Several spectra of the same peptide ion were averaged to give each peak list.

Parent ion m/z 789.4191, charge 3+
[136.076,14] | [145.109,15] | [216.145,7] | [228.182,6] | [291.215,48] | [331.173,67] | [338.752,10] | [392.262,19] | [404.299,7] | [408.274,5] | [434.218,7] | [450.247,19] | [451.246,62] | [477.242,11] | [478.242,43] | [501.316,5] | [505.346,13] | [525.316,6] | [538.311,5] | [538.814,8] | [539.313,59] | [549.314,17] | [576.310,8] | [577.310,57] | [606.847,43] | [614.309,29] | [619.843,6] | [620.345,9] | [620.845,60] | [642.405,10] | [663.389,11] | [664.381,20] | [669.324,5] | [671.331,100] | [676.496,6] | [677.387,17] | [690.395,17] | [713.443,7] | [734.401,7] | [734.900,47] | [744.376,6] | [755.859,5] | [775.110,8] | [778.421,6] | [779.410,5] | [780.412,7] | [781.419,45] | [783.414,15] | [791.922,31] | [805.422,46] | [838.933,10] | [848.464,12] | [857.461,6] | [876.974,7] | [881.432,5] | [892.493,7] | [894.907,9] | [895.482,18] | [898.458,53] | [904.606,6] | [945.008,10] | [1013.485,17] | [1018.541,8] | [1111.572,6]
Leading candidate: (itraq4)-ADFVLDK(itraq4)YIDNLGYC(cam)K(itraq4), 0.99
Molecular formula: C100[13C]9H168N23[15N]3O30S | Monoisotopic mass: 2365.2353 Da | Explained intensity: 78% | Backbone bonds with an ion: 15 of 15 | Order taken from the database: none
Labelled peaks: y1 = 291.22 | y2 = 451.25 | y3 = 614.31 | y4 = 671.33 | y6 = 898.46 | y7 = 1013.49 | y10^2 = 781.42 | y11^2 = 838.93 | y12^2 = 895.48 | y13^2 = 945.01 | y14^2 = 1018.54 | b1 = 216.15 | b2 = 331.17 | b3 = 478.24 | b4 = 577.31 | b5 = 690.40 | b6 = 805.42 | b7^2 = 539.31 | b8^2 = 620.85 | b9^2 = 677.39 | b10^2 = 734.90 | b11^2 = 791.92 | b12^2 = 848.46 | b13^2 = 876.97 | y2-17 = 434.22 | y6-17 = 881.43 | a3 = 450.25 | a4 = 549.31 | prec-18^3 = 783.41 | internal LDK(itraq4) = 501.32 | internal LDK(itraq4)Y = 664.38 | imm(Y) = 136.08 | tag ion = 145.11

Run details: The biological material was derived from Plasmodium falciparum. The fragmentation method was HCD.